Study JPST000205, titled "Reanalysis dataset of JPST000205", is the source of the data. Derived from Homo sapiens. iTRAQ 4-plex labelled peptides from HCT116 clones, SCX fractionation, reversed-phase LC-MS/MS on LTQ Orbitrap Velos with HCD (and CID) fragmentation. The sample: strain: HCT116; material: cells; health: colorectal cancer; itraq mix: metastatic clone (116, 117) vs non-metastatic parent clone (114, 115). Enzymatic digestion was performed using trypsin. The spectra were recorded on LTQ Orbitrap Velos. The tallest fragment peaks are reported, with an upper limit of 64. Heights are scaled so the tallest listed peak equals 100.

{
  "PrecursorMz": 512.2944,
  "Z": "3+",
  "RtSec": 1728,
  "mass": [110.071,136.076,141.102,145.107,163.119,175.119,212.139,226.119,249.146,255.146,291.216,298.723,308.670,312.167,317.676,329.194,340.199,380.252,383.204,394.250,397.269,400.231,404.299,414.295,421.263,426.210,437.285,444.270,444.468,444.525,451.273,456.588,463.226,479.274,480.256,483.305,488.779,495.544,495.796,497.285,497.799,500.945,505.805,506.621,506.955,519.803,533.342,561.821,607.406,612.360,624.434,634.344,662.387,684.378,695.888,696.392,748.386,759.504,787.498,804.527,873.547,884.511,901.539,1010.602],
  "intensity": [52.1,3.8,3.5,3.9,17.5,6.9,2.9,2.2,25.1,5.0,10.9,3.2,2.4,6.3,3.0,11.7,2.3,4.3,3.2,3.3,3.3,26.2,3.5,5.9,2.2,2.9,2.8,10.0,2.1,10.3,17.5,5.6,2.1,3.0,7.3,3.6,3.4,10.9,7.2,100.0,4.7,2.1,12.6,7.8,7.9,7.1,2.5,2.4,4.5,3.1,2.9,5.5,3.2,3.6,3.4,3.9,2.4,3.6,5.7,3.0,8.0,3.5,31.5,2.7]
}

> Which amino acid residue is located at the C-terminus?
R = arginine.

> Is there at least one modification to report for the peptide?
Yes, specifically an iTRAQ 4-plex tag on the N-terminus.

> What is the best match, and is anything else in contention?
* (itraq4)-LRPLYNHPAGPR (0.99)

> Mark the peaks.
110.071 → H immonium
136.076 → Y immonium
145.107 → intact tag
175.119 → y(1)
226.119 → PAG internal
249.146 → y(5)^2
255.146 → y(2)-NH3
312.167 → y(3)-NH3
317.676 → y(6)^2
329.194 → y(3)
383.204 → y(4)-NH3
394.250 → b(5)^2
397.269 → b(2)-NH3
400.231 → y(4)
414.295 → b(2)
451.273 → b(6)^2
480.256 → y(5)-NH3
497.285 → y(5)
506.621 → p-NH3^3
506.955 → p-NH3^3 isotope
519.803 → b(7)^2
607.406 → b(4)-NH3
624.434 → b(4)
634.344 → y(6)
748.386 → y(7)
759.504 → a(5)
787.498 → b(5)
873.547 → a(6)
884.511 → b(6)-NH3
901.539 → b(6)

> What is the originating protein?
Mitochondrial pyruvate carrier 2 (MPC2, O95563), residues 28 to 39.